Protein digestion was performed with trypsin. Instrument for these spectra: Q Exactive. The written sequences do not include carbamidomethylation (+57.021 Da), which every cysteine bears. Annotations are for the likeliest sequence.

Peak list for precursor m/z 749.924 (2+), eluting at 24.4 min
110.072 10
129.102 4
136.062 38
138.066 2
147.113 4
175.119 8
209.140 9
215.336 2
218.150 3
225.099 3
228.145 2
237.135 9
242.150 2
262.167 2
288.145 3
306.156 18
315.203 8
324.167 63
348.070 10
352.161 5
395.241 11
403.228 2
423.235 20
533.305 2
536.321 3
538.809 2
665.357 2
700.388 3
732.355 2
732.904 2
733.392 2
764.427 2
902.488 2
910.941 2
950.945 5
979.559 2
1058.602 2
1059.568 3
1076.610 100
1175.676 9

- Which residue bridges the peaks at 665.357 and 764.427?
  Observed difference: 99.070. Matching residue: valine (V). Residue mass: 99.068.

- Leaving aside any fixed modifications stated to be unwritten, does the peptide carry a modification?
  No, there is none to report.

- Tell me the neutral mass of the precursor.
  Using (m/z − 1.00728) × 2, the mass is 1497.833 Da.

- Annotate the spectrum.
  175.12: y1 +R, 536.32: y4 +VYV, 665.36: y5 +E, 764.43: y6 +V, 979.56: y8 +SK, 1076.61: y9 +P, 538.81: y9(2+), 1175.68: y10 +V, 700.39: y12(2+) +SH, 324.17: b3 +VSH, 423.24: b4 +V, 1058.60: y9-H2O, 306.16: b3-H2O, 395.24: a4, 209.14: HV-CO internal, 225.10: SH internal, 237.14: HV internal, 315.20: SKV internal, 110.07: immonium H

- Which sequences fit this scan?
  VSHVPSKVEVYVR
Estimated confidence: very strong, 99%
Not ruled out: -

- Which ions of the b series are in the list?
  b3 and b4.